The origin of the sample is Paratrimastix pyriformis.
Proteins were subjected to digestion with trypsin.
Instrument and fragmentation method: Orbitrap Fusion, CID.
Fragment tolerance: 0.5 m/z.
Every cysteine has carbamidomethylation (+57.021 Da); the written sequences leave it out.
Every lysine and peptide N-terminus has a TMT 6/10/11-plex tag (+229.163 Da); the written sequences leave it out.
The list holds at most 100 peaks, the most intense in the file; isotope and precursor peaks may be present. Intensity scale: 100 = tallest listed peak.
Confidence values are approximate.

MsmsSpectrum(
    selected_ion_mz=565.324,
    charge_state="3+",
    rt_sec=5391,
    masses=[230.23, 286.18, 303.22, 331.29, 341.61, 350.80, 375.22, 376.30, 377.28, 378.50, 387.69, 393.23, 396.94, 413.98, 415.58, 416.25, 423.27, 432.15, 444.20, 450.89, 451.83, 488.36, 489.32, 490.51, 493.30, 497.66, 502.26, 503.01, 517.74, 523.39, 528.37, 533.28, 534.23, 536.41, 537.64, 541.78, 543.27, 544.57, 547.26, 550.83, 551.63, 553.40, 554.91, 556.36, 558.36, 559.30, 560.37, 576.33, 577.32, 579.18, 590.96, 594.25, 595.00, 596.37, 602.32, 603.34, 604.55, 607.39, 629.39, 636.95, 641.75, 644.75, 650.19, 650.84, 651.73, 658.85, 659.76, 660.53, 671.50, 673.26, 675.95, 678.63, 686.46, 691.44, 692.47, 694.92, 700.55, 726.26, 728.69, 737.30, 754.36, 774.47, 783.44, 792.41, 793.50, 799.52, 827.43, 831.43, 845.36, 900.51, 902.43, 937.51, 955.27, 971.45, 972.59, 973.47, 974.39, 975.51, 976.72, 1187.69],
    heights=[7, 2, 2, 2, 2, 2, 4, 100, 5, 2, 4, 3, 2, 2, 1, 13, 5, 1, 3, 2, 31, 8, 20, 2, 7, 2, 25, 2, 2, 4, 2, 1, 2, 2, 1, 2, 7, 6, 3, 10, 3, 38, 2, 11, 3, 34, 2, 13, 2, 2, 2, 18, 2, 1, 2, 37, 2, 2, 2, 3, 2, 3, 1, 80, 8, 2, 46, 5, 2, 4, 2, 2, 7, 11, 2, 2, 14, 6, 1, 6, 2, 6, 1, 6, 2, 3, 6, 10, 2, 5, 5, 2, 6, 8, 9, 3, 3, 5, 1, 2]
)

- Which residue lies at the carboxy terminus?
  Lysine, written K.

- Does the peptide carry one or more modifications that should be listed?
  Nope.

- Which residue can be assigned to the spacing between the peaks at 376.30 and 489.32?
  The interval measures 113.02 and matches leucine or isoleucine (L/I), residue mass 113.08.

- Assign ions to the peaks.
  376.30 → y(1) +K
489.32 → y(2) +L
576.33 → y(3) +S
691.44 → y(4) +D
792.41 → y(5) +T
700.55 → b(5)
831.43 → b(6) +M
416.25 → b(6)^2+
902.43 → b(7) +A
451.83 → b(7)^2+
502.26 → b(8)^2+ +T
603.34 → b(10)^2+ +DS
659.76 → b(11)^2+ +L
558.36 → y(3)-H2O
774.47 → y(5)-H2O
550.83 → b(9)-H2O^2+
594.25 → b(10)-H2O^2+
650.84 → b(11)-H2O^2+
559.30 → precursor-H2O^3+
377.28 → y(1) iso1
490.51 → y(2) iso1
577.32 → y(3) iso1
692.47 → y(4) iso1
793.50 → y(5) iso1

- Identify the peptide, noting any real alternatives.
  QVATAMATDSLK (confidence 0.99)

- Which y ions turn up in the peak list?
  y1, y2, y3, y4 and y5.

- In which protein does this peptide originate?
  Ankyrin repeat protein (PAPYR_10338, A0ABQ8U654), residues 1836 to 1847.

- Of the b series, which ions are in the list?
  b5, b6, b7, b8, b10 and b11.

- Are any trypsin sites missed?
  None were missed.